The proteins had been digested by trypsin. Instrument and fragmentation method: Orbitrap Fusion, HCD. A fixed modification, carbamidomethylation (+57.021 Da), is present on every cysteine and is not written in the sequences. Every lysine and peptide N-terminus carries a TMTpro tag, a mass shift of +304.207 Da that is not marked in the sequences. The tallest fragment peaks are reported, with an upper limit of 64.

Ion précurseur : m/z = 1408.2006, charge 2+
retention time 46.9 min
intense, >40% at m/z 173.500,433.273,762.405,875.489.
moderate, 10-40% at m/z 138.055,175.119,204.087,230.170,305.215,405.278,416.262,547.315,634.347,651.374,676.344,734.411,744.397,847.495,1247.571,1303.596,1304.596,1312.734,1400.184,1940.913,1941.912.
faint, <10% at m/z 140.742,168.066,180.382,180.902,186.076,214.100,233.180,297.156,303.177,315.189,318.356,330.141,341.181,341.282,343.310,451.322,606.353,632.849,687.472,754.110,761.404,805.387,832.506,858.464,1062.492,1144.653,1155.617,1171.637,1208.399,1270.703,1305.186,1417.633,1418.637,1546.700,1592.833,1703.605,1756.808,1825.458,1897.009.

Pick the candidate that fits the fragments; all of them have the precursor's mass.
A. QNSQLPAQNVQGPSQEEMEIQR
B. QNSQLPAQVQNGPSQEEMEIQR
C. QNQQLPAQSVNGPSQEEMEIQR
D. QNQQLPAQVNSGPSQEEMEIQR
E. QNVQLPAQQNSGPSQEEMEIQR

Choose B, QNSQLPAQVQNGPSQEEMEIQR. Counting the matched b and y ions gives 14 for A, 16 for B, 10 for C, 9 for D and 9 for E.

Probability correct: 0.99
Fragment annotation: 175.119 y1, 297.156 internal-PAQ, 303.177 y2, 305.215 whole tag, 330.141 internal-NSQ, 405.278 a1, 416.262 y3, 433.273 b1, 547.315 b2, 606.353 a3, 634.347 b3, 676.344 y5, 734.411 a4, 744.397 b4-H2O, 762.405 b4, 805.387 y6, 847.495 a5, 858.464 b5-NH3, 875.489 b5, 1062.492 y8, 1171.637 b8, 1270.703 b9, 1303.596 y11, 1304.596 y11 isotope, 1417.633 y12, 1418.637 y12 isotope, 1940.913 y17, 1941.912 y17 isotope